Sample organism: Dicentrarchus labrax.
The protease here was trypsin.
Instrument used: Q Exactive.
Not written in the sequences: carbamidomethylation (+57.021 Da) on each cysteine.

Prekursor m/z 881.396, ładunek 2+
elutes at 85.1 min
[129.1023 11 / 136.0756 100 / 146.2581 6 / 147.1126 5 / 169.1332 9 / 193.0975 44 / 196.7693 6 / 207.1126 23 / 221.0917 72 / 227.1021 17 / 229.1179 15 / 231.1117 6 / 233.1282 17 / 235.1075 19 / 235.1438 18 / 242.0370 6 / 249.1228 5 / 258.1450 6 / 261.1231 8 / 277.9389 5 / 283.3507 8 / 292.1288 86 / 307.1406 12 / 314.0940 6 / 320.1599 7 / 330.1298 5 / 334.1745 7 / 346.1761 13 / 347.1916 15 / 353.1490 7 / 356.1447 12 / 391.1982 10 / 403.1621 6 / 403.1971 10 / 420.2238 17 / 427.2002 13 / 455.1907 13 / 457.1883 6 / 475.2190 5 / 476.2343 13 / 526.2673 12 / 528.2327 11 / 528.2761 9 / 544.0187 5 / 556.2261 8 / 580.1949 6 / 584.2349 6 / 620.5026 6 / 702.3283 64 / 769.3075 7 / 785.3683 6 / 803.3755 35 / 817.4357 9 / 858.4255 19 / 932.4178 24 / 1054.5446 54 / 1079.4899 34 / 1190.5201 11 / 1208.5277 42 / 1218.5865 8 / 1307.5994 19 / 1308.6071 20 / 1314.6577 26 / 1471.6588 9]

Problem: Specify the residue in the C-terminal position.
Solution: Lysine (K).

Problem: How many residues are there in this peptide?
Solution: The peptide is 15 residues long.

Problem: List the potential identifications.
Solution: GYAYVEFETPEEAEK
Match probability: 99%

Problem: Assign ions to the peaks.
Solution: 129.1023 [y1-H2O] | 136.0756 [Imm-Y] | 147.1126 [y1] | 193.0975 [a2] | 207.1126 [int. YA-CO] | 221.0917 [b2] | 227.1021 [int. PE] | 229.1179 [int. VE] | 235.1075 [int. YA] | 258.1450 [y2-H2O] | 292.1288 [b3] | 330.1298 [int. EEA] | 334.1745 [int. AYV] | 347.1916 [y3] | 356.1447 [int. PEE] | 427.2002 [a4] | 455.1907 [b4] | 457.1883 [int. ETPE] | 475.2190 [int. FETP] | 476.2343 [y4] | 556.2261 [int. PEEAE] | 702.3283 [y6] | 785.3683 [y7-H2O] | 803.3755 [y7] | 932.4178 [y8] | 1079.4899 [y9] | 1190.5201 [y10-H2O] | 1208.5277 [y10] | 1307.5994 [y11] | 1308.6071 [y11+i]

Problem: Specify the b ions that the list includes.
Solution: b2, b3 and b4.

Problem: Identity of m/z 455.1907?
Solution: m/z 455.1907: b4, the first 4 residues (GYAY), charge 1+.